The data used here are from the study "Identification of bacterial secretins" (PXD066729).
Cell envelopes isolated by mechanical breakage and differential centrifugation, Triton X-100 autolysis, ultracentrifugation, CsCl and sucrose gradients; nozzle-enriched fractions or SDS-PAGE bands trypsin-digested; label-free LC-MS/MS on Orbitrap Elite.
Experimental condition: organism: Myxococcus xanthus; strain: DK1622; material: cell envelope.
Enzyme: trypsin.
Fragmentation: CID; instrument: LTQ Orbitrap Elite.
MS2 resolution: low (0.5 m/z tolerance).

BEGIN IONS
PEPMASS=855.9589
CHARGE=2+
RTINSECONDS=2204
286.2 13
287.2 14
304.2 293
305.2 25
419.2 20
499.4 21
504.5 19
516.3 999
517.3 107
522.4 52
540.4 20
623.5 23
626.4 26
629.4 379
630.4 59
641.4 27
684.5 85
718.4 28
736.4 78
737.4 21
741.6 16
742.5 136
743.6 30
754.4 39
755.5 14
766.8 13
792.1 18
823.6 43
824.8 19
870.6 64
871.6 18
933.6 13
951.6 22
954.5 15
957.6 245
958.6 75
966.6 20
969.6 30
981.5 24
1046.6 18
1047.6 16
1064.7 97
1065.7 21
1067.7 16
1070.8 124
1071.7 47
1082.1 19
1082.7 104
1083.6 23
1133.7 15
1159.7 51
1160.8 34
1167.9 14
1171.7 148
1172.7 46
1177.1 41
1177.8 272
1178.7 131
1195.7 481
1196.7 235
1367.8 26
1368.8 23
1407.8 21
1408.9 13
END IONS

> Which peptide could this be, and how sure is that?
GATGGPVTLSQIIPDER
Conf.: almost certain

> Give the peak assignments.
304.2: y2 | 419.2: y3 | 499.4: y4-NH3 | 516.3: y4 | 517.3: y4 iso1 | 522.4: b7-H2O | 540.4: b7 | 623.5: b8-H2O | 629.4: y5 | 630.4: y5 iso1 | 641.4: b8 | 684.5: y12++ | 736.4: b9-H2O | 737.4: b9-H2O iso1 | 742.5: y6 | 743.6: y6 iso1 | 754.4: b9 | 755.5: b9 iso1 | 823.6: b10-H2O | 870.6: y7 | 871.6: y7 iso1 | 951.6: b11-H2O | 957.6: y8 | 958.6: y8 iso1 | 969.6: b11 | 1064.7: b12-H2O | 1070.8: y9 | 1071.7: y9 iso1 | 1082.7: b12 | 1083.6: b12 iso1 | 1171.7: y10 | 1172.7: y10 iso1 | 1177.8: b13-H2O | 1195.7: b13 | 1196.7: b13 iso1 | 1367.8: y12 | 1368.8: y12 iso1

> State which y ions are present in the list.
y2, y3, y4, y5, y6, y7, y8, y9, y10 and y12.

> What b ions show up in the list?
b7, b8, b9, b11, b12 and b13.

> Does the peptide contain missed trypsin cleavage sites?
Count: 0.